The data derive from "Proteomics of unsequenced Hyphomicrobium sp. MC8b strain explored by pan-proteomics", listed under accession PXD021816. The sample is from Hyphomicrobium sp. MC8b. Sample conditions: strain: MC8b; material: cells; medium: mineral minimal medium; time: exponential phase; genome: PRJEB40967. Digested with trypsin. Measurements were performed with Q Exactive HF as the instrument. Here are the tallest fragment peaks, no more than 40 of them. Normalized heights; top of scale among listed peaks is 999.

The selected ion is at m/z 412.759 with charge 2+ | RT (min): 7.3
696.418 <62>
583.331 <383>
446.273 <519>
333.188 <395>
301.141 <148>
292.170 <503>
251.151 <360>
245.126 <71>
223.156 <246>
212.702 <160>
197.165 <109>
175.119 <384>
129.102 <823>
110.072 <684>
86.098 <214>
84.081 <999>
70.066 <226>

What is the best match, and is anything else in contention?
KIHLASR
P(correct): 0.99

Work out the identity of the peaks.
175.119 [y1]; 333.188 [y3]; 446.273 [y4]; 583.331 [y5]; 292.170 [y5 2+]; 696.418 [y6]; 245.126 [y2-NH3]; 223.156 [internal IH-CO]; 251.151 [internal IH]; 84.081 [imm(K-NH3)]; 86.098 [imm(L/I)]; 110.072 [imm(H)]

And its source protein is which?
Carboxynorspermidine dehydrogenase (SAMN04488557_4188, A0A1I7NWY4, Hyphomicrobium facile), residues 59 to 65 (not unique: other genes encoding it, 1).

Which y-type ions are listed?
y1, y3, y4, y5 and y6.

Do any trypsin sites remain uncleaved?
After K1; 1 in total.